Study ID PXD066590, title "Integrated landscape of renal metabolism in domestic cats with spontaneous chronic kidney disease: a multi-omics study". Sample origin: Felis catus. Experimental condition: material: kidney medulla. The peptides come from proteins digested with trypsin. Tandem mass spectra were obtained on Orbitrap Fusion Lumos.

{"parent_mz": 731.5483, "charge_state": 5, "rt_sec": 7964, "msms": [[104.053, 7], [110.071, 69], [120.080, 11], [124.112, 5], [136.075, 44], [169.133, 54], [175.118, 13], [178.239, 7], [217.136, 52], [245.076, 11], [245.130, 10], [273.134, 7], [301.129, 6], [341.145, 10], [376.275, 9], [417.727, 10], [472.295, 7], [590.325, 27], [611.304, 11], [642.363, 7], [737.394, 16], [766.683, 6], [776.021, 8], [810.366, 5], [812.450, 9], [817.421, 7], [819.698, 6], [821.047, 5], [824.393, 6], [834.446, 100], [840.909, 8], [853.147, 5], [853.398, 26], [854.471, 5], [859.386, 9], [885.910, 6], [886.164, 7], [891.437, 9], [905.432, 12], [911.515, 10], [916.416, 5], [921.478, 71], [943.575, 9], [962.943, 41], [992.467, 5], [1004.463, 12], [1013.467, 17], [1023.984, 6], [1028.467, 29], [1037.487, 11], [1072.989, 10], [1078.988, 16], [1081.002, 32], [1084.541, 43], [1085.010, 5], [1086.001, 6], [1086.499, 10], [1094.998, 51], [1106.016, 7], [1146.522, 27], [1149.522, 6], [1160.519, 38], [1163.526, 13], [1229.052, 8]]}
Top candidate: IMDELFQDRFFTREPQDTYHYSPFSSLQR (high, 90%)
Formula: C165H237N43O50S | Cleavages seen: 9 of 28 | Protein match: Clusterin (CLU, A0ABI7ZKA1) | Species: Felis catus
Fragment ions: 175.118: y1+, 590.325: y5+, 737.394: y6+, 834.446: y7+, 417.727: y7++, 921.478: y8+, 1084.541: y9+, 611.304: y10++, 245.130: b2+, 1085.010: b17++, 817.421: y7-NH3+, 217.136: a2+, 245.076: int DE, 273.134: int YH-CO, 301.129: int YH, 341.145: int PQD, 104.053: immonium M, 110.071: immonium H, 120.080: immonium F, 136.075: immonium Y